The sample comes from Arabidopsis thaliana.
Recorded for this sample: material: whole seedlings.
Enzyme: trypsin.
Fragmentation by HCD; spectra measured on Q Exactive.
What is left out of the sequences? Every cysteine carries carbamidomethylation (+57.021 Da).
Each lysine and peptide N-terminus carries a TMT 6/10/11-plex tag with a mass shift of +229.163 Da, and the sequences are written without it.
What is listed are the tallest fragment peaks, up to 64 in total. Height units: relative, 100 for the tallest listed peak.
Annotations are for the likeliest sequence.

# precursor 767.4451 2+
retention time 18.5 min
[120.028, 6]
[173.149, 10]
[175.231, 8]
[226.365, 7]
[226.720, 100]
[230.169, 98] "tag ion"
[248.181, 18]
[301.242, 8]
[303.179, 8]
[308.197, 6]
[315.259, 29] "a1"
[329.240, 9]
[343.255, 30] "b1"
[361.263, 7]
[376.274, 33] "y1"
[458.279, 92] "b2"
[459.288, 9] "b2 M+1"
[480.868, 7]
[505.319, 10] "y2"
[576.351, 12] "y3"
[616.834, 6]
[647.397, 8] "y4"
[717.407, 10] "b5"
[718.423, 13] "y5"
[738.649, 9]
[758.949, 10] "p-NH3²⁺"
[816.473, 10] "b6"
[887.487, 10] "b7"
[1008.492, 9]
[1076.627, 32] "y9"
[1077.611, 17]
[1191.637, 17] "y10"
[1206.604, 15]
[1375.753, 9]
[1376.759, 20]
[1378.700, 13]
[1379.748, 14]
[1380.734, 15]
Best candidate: IN[Deamidated]SATVAAAEK (firm)
Mods: deamidation on N2
Calculated mass: 1532.8816 Da
Precursor error: -3.9 ppm
Bonds covered: 8 of 10
Precursor neutral mass: 1532.876 Da
Residues the ladder does not order: S3-T5